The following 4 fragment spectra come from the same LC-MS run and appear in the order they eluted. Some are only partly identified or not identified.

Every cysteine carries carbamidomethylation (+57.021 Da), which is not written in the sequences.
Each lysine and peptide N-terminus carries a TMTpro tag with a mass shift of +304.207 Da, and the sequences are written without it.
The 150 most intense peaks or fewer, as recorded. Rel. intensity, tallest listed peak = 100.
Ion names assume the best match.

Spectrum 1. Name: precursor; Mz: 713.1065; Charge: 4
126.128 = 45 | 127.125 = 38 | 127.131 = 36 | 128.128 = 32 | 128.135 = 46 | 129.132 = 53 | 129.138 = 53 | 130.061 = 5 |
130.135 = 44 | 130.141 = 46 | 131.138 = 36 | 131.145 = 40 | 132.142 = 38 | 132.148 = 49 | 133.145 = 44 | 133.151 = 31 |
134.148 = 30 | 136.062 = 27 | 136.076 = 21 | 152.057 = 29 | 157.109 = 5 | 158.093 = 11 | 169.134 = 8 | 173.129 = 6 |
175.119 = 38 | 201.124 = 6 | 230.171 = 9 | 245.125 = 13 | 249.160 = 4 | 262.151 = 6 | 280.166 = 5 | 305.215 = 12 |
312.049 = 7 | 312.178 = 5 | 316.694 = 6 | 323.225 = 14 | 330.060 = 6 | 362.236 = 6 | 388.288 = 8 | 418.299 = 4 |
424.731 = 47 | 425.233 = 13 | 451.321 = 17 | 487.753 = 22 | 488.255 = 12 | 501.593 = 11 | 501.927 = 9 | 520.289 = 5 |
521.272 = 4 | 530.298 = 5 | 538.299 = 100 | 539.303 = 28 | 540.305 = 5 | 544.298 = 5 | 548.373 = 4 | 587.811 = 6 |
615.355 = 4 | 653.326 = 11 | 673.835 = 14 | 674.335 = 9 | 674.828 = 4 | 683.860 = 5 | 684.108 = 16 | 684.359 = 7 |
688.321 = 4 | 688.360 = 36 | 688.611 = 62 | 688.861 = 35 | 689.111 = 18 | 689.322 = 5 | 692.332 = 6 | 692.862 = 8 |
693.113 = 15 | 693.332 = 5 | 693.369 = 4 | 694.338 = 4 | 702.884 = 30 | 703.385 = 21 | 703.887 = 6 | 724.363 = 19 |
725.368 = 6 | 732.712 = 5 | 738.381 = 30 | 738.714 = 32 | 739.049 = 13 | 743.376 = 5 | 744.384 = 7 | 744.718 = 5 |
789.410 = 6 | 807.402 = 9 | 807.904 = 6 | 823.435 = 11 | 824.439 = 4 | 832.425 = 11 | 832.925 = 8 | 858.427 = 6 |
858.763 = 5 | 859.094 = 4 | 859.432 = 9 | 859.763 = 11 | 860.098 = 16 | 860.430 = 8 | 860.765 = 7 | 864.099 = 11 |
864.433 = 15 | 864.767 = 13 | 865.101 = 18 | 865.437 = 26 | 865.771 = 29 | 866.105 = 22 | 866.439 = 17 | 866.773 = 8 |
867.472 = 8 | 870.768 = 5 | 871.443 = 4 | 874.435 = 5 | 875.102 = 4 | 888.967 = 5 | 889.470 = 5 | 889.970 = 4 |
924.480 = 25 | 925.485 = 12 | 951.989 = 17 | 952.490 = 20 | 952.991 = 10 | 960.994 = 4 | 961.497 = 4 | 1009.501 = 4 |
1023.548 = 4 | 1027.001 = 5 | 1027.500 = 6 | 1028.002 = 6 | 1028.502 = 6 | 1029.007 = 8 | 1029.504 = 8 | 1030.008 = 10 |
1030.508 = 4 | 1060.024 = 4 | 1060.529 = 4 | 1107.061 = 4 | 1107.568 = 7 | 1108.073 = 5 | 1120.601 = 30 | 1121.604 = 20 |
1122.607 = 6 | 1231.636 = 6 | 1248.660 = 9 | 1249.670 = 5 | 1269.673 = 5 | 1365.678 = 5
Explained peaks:
mz,ion
175.119,y(1)
262.151,y(2)
538.299,y(4)
653.326,y(5)
724.363,y(6)
823.435,y(7)
924.480,y(8)
1023.548,y(9)
1120.601,y(10)
1248.660,y(11)
702.884,y(12)²⁺
832.425,y(15)²⁺
888.967,y(16)²⁺
362.236,b(1)
316.694,b(3)²⁺
424.731,b(5)²⁺
157.109,y(1)-H2O
158.093,y(1)-NH3
245.125,y(2)-NH3
520.289,y(4)-H2O
521.272,y(4)-NH3
951.989,y(18)-H3PO4²⁺
1009.501,y(19)-H3PO4²⁺
1060.024,y(20)-H3PO4²⁺
615.355,b(3)-NH3
487.753,b(7)-H3PO4²⁺
544.298,b(8)-H3PO4²⁺
587.811,b(9)-H3PO4²⁺
1231.636,b(10)-H3PO4
673.835,b(11)-H3PO4²⁺
1107.061,b(19)-H3PO4²⁺
688.360,p-H3PO4⁴⁺
173.129,IS-CO internal
201.124,IS internal
136.076,imm(Y)
305.215,whole tag
126.128,tag reporter
127.125,tag reporter
127.131,tag reporter
128.128,tag reporter
128.135,tag reporter
129.132,tag reporter
129.138,tag reporter
130.135,tag reporter
130.141,tag reporter
131.138,tag reporter
131.145,tag reporter
132.142,tag reporter
132.148,tag reporter
133.145,tag reporter
133.151,tag reporter
134.148,tag reporter
425.233,b(5)²⁺ M+1
488.255,b(7)-H3PO4²⁺ M+1
539.303,y(4) M+1
540.305,y(4) M+2
674.335,b(11)-H3PO4²⁺ M+1
688.611,p-H3PO4⁴⁺ M+1
688.861,p-H3PO4⁴⁺ M+2
689.111,p-H3PO4⁴⁺ M+3
703.385,y(12)²⁺ M+1
703.887,y(12)²⁺ M+2
725.368,y(6) M+1
824.439,y(7) M+1
832.925,y(15)²⁺ M+1
889.470,y(16)²⁺ M+1
889.970,y(16)²⁺ M+2
925.485,y(8) M+1
952.490,y(18)-H3PO4²⁺ M+1
952.991,y(18)-H3PO4²⁺ M+2
1060.529,y(20)-H3PO4²⁺ M+1
1107.568,b(19)-H3PO4²⁺ M+1
1108.073,b(19)-H3PO4²⁺ M+2
1121.604,y(10) M+1
1122.607,y(10) M+2
1249.670,y(11) M+1
Proposed sequence: GNRTDGS[+79.9663]ISGDRQPVTVADYISR via the M+1 peak
Assignment confidence: high, 98%
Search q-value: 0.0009
Protein match: RNA-binding protein FXR2 (Fxr2, Q9WVR4)
Neutral mass: 2848.397 Da (M+1 peak)
Stretches of unproven order: N2-R3, T4-D5, G6-S7, S9-D11, Y20-I21

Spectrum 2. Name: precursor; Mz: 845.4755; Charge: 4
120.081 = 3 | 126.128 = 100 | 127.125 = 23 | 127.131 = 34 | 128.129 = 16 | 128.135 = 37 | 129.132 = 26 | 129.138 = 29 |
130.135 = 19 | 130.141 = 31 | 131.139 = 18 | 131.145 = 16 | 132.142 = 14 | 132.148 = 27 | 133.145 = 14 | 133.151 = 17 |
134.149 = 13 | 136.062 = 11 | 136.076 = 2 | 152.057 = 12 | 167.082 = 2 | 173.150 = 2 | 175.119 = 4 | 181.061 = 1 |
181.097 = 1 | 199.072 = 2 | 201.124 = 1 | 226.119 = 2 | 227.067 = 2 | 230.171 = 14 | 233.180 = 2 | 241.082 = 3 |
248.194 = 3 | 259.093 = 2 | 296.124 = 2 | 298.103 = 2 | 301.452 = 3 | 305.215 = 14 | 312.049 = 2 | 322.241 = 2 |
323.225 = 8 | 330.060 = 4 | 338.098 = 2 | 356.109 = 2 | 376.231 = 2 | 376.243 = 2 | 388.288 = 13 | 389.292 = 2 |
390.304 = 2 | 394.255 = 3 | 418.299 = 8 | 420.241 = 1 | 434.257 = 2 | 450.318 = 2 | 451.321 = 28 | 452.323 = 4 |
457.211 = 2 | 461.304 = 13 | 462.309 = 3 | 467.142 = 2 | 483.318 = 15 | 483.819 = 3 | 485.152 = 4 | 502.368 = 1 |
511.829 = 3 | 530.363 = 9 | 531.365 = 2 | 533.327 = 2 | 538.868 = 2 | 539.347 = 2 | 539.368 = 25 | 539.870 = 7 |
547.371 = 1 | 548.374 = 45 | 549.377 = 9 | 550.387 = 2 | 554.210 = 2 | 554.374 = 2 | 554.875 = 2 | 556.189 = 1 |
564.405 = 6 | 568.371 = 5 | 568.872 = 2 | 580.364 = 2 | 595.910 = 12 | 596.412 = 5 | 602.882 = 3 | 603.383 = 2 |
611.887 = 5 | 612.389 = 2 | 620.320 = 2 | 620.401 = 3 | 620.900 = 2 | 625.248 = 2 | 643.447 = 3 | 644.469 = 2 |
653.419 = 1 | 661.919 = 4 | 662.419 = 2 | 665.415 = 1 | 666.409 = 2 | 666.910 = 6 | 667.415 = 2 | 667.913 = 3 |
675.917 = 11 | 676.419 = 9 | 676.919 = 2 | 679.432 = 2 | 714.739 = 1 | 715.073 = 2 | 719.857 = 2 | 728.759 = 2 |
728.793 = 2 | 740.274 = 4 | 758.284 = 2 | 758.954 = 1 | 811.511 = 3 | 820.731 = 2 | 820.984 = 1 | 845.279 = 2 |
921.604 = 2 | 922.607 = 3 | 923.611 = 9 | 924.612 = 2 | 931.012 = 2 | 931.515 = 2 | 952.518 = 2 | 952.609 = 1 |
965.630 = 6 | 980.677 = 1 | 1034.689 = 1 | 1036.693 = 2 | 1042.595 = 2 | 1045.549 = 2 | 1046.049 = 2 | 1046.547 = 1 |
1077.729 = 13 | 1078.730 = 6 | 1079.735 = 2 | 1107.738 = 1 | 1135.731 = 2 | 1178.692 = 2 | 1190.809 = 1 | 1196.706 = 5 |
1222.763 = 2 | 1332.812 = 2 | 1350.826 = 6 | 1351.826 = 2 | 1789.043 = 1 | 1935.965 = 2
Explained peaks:
mz,ion
451.321,y(1)
548.374,y(2)
980.677,y(3)
1077.729,y(4)
539.368,y(4)²⁺
1190.809,y(5)
595.910,y(5)²⁺
653.419,y(6)²⁺
418.299,b(1)
965.630,b(3)
483.318,b(3)²⁺
511.829,b(4)²⁺
1135.731,b(5)
568.371,b(5)²⁺
530.363,y(2)-H2O
602.882,b(6)-H3PO4²⁺
1332.812,b(7)-H3PO4
666.910,b(7)-H3PO4²⁺
758.954,b(9)-H3PO4²⁺
952.518,b(12)-H3PO4²⁺
1045.549,b(14)-H3PO4²⁺
390.304,a(1)
1107.738,a(5)
820.731,p-H3PO4⁴⁺
226.119,QP internal
241.082,EE-H2O internal
259.093,EE internal
643.447,IPK internal
305.215,whole tag
126.128,tag reporter
127.125,tag reporter
127.131,tag reporter
128.129,tag reporter
128.135,tag reporter
129.132,tag reporter
129.138,tag reporter
130.135,tag reporter
130.141,tag reporter
131.139,tag reporter
131.145,tag reporter
132.142,tag reporter
132.148,tag reporter
133.145,tag reporter
133.151,tag reporter
134.149,tag reporter
452.323,y(1) M+1
483.819,b(3)²⁺ M+1
531.365,y(2)-H2O M+1
539.870,y(4)²⁺ M+1
549.377,y(2) M+1
568.872,b(5)²⁺ M+1
596.412,y(5)²⁺ M+1
603.383,b(6)-H3PO4²⁺ M+1
667.415,b(7)-H3PO4²⁺ M+1
667.913,b(7)-H3PO4²⁺ M+2
820.984,p-H3PO4⁴⁺ M+1
1046.049,b(14)-H3PO4²⁺ M+1
1046.547,b(14)-H3PO4²⁺ M+2
1078.730,y(4) M+1
1079.735,y(4) M+2
Proposed sequence: LKN[+0.9840]GLS[+79.9663]QPSEEEADIPKPK via the M+1 peak
Assignment confidence: fairly high, 90%
Protein match: Nucleolar RNA helicase 2 (Ddx21, Q9JIK5)
Neutral mass: 3377.873 Da (M+1 peak)
Stretches of unproven order: K2-N3, S6-A13

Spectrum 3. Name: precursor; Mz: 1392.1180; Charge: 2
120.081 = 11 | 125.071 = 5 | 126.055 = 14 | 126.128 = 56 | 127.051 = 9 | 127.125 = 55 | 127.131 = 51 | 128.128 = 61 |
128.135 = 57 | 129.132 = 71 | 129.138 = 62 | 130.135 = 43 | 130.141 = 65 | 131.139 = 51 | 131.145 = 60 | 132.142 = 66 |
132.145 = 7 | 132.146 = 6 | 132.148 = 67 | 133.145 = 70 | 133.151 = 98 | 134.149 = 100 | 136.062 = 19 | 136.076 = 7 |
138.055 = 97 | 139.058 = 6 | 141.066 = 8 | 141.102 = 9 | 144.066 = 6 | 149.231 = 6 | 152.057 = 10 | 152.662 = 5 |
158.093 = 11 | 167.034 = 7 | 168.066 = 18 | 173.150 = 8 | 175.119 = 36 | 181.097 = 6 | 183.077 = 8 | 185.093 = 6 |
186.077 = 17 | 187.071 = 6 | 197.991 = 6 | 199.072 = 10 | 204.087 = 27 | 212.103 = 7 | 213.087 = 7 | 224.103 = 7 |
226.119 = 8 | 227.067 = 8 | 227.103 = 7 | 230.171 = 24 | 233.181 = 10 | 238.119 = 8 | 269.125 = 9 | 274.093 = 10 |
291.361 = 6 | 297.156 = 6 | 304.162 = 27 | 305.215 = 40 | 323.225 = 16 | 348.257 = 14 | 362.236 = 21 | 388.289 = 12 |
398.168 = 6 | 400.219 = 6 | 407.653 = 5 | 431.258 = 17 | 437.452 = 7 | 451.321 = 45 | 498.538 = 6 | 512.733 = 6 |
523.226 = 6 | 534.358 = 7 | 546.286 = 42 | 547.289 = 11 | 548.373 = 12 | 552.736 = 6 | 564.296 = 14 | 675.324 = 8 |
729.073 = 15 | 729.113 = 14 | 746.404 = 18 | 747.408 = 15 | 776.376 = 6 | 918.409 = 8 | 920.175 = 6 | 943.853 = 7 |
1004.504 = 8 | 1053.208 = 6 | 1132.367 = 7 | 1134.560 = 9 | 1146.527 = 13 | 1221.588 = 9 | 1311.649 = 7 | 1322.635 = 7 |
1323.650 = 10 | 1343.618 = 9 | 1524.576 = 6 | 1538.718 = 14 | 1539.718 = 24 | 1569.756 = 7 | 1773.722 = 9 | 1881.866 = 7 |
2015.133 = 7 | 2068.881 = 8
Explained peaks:
mz,ion
175.119,y(1)
304.162,y(2)
546.286,y(4)
746.404,y(6)
1134.560,y(10)
1221.588,y(11)
1322.635,y(12)
1538.718,y(14)
362.236,b(1)
158.093,y(1)-NH3
431.258,b(2)-H3PO4
675.324,b(4)-H3PO4
918.409,b(6)-H3PO4
1146.527,b(8)-H3PO4
305.215,whole tag
126.128,tag reporter
127.125,tag reporter
127.131,tag reporter
128.128,tag reporter
128.135,tag reporter
129.132,tag reporter
129.138,tag reporter
130.135,tag reporter
130.141,tag reporter
131.139,tag reporter
131.145,tag reporter
132.142,tag reporter
132.145,tag reporter
132.146,tag reporter
132.148,tag reporter
133.145,tag reporter
133.151,tag reporter
134.149,tag reporter
547.289,y(4) M+1
747.408,y(6) M+1
1539.718,y(14) M+1
Proposed sequence: GS[+79.9663]DEENLDSETSASTESLLEER via the M+1 peak
Assignment confidence: high, 99%
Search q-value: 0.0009
Protein match: Unconventional myosin-IXb (Myo9b, Q9QY06)
Neutral mass: 2782.221 Da (M+1 peak)
Stretches of unproven order: S2-D8, S9-E10, A13-E16, S17-L18, L19-E20

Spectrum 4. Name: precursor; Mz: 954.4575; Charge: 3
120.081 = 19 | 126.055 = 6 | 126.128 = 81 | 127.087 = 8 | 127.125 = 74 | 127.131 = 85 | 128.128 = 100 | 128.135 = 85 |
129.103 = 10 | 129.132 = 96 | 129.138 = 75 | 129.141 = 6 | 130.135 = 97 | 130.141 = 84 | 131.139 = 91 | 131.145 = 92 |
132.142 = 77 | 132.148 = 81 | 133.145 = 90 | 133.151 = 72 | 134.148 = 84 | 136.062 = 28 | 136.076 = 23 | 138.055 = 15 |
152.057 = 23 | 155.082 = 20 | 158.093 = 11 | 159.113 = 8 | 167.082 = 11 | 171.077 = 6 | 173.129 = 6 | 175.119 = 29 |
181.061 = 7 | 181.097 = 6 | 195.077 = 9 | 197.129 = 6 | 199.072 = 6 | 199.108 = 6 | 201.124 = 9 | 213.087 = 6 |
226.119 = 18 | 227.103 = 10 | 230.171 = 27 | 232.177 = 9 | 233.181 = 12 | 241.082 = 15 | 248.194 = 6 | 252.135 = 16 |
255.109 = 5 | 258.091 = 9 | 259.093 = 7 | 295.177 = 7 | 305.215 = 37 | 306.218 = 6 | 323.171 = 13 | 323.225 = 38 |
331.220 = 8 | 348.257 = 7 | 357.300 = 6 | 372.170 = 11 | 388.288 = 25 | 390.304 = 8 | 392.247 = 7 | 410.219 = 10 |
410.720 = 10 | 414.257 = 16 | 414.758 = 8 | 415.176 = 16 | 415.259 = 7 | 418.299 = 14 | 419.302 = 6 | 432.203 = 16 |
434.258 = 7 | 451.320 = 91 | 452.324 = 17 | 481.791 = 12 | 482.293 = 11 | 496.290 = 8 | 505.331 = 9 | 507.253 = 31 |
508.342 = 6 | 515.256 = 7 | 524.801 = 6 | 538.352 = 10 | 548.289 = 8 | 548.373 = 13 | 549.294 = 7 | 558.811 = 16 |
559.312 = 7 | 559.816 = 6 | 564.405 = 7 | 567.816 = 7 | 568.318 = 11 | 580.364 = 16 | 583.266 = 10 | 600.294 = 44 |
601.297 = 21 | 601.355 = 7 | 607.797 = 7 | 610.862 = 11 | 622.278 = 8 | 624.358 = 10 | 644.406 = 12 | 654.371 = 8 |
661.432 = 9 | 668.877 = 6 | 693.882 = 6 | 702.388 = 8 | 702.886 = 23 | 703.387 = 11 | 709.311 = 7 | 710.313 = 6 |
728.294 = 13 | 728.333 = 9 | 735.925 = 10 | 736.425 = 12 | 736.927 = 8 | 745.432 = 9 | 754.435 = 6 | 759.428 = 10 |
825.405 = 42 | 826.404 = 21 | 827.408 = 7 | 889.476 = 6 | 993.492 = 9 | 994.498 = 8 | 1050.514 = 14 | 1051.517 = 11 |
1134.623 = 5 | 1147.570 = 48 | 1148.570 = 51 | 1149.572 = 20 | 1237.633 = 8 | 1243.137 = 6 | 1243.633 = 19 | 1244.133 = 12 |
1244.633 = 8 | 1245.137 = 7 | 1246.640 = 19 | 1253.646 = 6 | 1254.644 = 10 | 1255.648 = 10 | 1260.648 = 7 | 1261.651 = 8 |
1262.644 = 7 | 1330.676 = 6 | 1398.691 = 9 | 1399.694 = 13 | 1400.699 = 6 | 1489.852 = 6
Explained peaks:
mz,ion
175.119,y(1)
432.203,y(3)
600.294,y(5)
825.405,y(7)
993.492,y(9)
1050.514,y(10)
1147.570,y(11)
1260.648,y(12)
418.299,b(1)
505.331,b(2)
661.432,b(3)
331.220,b(3)²⁺
158.093,y(1)-NH3
415.176,y(3)-NH3
583.266,y(5)-NH3
1243.633,y(12)-NH3
644.406,b(3)-NH3
414.257,b(5)-H3PO4²⁺
1134.623,b(8)-H3PO4
567.816,b(8)-H3PO4²⁺
607.797,b(8)-H2O²⁺
624.358,b(9)-H3PO4²⁺
390.304,a(1)
226.119,GPA internal
252.135,PGP internal
323.171,PQP internal
136.076,imm(Y)
305.215,whole tag
126.128,tag reporter
127.125,tag reporter
127.131,tag reporter
128.128,tag reporter
128.135,tag reporter
129.132,tag reporter
129.138,tag reporter
129.141,tag reporter
130.135,tag reporter
130.141,tag reporter
131.139,tag reporter
131.145,tag reporter
132.142,tag reporter
132.148,tag reporter
133.145,tag reporter
133.151,tag reporter
134.148,tag reporter
306.218,whole tag M+1
414.758,b(5)-H3PO4²⁺ M+1
415.259,b(5)-H3PO4²⁺ M+2
419.302,b(1) M+1
568.318,b(8)-H3PO4²⁺ M+1
601.297,y(5) M+1
826.404,y(7) M+1
827.408,y(7) M+2
994.498,y(9) M+1
1051.517,y(10) M+1
1148.570,y(11) M+1
1149.572,y(11) M+2
1244.633,y(12)-NH3 M+1
1261.651,y(12) M+1
1262.644,y(12) M+2
Proposed sequence: LSRPS[+79.9663]YGSISS[+79.9663]LPGPAPQPAPCR via the M+2 peak
Assignment confidence: low, 50%
Lower-ranked matches: LSRPS[+79.9663]YGSIS[+79.9663]SLPGPAPQPAPCR via the M+2 peak, very low, 35%
Protein match: Natural resistance-associated macrophage protein 1 (Slc11a1, P41251)
Neutral mass: 2860.351 Da (M+2 peak)

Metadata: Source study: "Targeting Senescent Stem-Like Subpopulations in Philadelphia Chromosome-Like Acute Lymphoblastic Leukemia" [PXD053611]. The analysed material came from Mus musculus. The study looks for mechanisms of therapeutic escape in CRLF2-rearranged Ph-like acute lymphoblastic leukemia patient-derived xenografts treated in vivo with the JAK inhibitor ruxolitinib. Leukemia cells harvested at five treatment timepoints from two xenograft models were combined in one TMT16 phosphoproteomics pool. The pool was fractionated, and each run is one fraction. Conditions of this sample: run type: fraction series; material: leukemia cells from xenograft; health: CRLF2-rearranged Ph-like B-cell acute lymphoblastic leukemia; treatment: ruxolitinib in vivo; extract: TiO2 phosphopeptide enrichment; mixed channels: ruxolitinib 0, 3, 7, 28, 56 days in two xenograft models; fraction: 3. Proteins were subjected to digestion with trypsin. Peptides were fragmented with HCD and the spectra were recorded on Q Exactive HF.